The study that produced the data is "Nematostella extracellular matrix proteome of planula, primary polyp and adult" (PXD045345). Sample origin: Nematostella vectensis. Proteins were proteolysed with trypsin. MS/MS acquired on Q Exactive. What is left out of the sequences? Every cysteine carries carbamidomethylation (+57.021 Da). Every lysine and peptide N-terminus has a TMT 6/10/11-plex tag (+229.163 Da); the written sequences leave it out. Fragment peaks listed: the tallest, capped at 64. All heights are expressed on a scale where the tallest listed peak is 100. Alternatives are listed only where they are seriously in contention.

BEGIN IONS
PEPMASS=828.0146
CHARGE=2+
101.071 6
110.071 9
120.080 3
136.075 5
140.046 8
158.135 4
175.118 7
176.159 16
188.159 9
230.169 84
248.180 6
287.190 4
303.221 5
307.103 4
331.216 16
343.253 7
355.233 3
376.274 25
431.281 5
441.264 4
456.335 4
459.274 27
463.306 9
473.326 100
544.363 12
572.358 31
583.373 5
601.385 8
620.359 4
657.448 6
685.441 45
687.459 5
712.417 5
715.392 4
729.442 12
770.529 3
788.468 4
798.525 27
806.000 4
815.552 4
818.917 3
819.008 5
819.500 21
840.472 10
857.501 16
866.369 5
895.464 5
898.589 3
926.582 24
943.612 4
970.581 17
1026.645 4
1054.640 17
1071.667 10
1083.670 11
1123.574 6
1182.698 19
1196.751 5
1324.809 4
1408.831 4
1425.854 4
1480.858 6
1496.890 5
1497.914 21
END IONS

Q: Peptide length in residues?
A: 10 amino acid residues.

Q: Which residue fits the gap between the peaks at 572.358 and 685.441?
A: Difference 113.083, in line with leucine or isoleucine (L/I) (residue mass 113.084).

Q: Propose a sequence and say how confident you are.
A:
- TQLLLQQQPK, probability 0.99

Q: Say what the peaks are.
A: y(1) (376.274) | y(2) (473.326) | y(3) (601.385) | y(4) (729.442) | y(5) (857.501) | y(6) (970.581) | y(7) (1083.670) | y(8) (1196.751) | y(9) (1324.809) | b(1) (331.216) | b(2) (459.274) | b(3) (572.358) | b(4) (685.441) | b(5) (798.525) | b(6) (926.582) | b(7) (1054.640) | b(8) (1182.698) | y(3)-H2O (583.373) | y(4)-NH3 (712.417) | y(5)-NH3 (840.472) | b(2)-H2O (441.264) | a(1) (303.221) | a(2) (431.281) | a(3) (544.363) | a(4) (657.448) | a(5) (770.529) | a(6) (898.589) | a(7) (1026.645) | p-H2O^2 (819.008) | p-NH3^2 (819.500) | int. QLL (355.233) | Q immonium (101.071) | tag ion (230.169)

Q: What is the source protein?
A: Eukaryotic translation initiation factor 4 gamma 2 (NEMVEDRAFT_v1g130495, A7ST03), residues 256 to 265.

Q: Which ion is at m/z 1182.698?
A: The identity of the m/z 1182.698 peak is b(8): the first 8 residues (TQLLLQQQ), charge 1+.

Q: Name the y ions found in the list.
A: y1, y2, y3, y4, y5, y6, y7, y8 and y9.